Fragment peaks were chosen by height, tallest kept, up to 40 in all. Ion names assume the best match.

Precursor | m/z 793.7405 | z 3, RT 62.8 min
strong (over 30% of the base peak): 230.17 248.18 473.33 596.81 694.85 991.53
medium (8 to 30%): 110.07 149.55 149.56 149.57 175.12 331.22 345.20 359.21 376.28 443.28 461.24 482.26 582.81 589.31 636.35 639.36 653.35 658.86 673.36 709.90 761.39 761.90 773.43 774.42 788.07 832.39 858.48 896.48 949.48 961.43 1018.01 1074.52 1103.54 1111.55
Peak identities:
- 376.28: y(1) +K[TMT6plex]
- 473.33: y(2) +P
- 991.53: y(6)
- 331.22: b(1) +[TMT6plex]-T
- 858.48: b(6)
- 694.85: b(11)++
- 788.07: p-NH3+++
- 230.17: tag ion
ID: [TMT6plex]-TEIVADRDGSDPYEEPK[TMT6plex], 90%
Modifications: a TMT 6/10/11-plex tag on the N-terminus and a TMT 6/10/11-plex tag on K17
Error: -0.4 ppm
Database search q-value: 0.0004
Order not shown by the fragments: E2-D6, R7-D11, P12-E15

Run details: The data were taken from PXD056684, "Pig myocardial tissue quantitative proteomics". The analysed material came from Sus scrofa domesticus. Recorded for this sample: strain: Large White; material: myocardial tissue. Proteins were subjected to digestion with trypsin. Tandem mass spectra were obtained on Orbitrap Fusion by means of HCD fragmentation.